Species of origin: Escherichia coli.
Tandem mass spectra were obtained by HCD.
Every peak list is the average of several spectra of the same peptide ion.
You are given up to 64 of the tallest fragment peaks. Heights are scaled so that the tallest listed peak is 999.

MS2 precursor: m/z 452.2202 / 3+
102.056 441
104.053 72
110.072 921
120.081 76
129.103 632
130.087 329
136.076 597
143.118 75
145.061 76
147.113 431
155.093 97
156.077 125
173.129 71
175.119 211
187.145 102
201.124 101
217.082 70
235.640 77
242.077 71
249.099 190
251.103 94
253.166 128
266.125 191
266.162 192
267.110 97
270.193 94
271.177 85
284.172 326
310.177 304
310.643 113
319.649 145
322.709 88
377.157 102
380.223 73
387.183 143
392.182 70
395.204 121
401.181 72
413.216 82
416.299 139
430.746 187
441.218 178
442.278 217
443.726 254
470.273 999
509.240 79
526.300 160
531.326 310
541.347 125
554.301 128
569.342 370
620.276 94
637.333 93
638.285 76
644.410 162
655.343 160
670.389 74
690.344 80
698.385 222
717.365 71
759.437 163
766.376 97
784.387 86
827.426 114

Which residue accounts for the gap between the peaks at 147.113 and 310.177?
gap=163.064; residue=tyrosine (Y); residue mass=163.063

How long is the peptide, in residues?
Number of residues: 10.

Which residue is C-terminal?
Lysine, i.e. K.

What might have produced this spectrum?
1. HQEKDYLMYK (99%)

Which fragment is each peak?
ion	m/z
Imm-H	110.07
y1-H2O	129.10
Imm-Y	136.08
Imm-E	102.06
y1	147.11
y1-NH3	130.09
y2	310.18
b2	266.13
b2-NH3	249.10
y3	441.22
b5²⁺	319.65
y4	554.30
b5-H2O²⁺	310.64
b3-H2O	377.16
b5-H2O	620.28
b5	638.29
Imm-M	104.05
b6²⁺	401.18
y5	717.37
internal-DYL	392.18

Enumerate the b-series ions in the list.
b2, b5 and b6.

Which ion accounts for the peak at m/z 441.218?
m/z 441.218, ion y3, the last 3 residues (MYK), charge 1+.